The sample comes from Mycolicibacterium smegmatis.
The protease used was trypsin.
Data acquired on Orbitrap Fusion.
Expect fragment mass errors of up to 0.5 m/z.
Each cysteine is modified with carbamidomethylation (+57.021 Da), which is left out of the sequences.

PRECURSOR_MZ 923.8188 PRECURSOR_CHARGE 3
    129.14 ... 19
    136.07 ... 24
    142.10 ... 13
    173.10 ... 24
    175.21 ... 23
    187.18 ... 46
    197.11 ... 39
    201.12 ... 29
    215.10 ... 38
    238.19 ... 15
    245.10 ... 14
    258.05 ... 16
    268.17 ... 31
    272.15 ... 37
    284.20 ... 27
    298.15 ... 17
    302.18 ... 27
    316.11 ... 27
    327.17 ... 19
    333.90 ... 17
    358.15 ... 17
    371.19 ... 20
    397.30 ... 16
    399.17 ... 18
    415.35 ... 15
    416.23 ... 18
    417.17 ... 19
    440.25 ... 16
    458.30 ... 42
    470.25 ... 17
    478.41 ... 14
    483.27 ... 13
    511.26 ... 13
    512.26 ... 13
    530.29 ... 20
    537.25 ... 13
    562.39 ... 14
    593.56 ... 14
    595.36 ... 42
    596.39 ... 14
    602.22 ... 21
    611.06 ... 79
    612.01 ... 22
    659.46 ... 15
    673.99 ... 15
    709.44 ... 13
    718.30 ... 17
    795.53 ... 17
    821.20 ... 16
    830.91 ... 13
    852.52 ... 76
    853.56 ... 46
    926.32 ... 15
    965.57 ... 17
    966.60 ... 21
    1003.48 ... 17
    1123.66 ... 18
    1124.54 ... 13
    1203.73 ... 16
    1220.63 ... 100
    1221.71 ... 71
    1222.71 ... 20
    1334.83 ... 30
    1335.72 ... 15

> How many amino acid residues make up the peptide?
Peptide length = 27 residues.

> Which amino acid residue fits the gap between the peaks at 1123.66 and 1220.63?
Observed difference: 96.97. Matching residue: proline (P). Residue mass: 97.05.

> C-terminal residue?
Arginine, R.

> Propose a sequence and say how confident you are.
LTAEDFSGVTISLTNPGTLGTVHSVPR - near certain

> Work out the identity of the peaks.
y1 175.21
a2 187.18
b2-H2O 197.11
b2 215.10
b3-H2O 268.17
y2 272.15
y3 371.19
b4-H2O 397.30
b4 415.35
y4 458.30
y9 2+ 483.27
b5-H2O 512.26
b5 530.29
y11 2+ 562.39
y5 595.36
y5 13C 596.39
y12 2+ 611.06
b14-H2O 2+ or y14-H2O 2+ 709.44
y14 2+ or b14 2+ 718.30
y7 795.53
y8 852.52
y8 13C 853.56
y9 965.57
b10-H2O or y20 2+ 1003.48
y11 1123.66
y11 13C 1124.54
y12-NH3 or b12-H2O 1203.73
y12 1220.63
y13 or b13 1334.83

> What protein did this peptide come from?
Multifunctional 2-oxoglutarate metabolism enzyme (kgd, A0R2B1), residues 243 to 269.

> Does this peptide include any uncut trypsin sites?
Missed cleavages: none.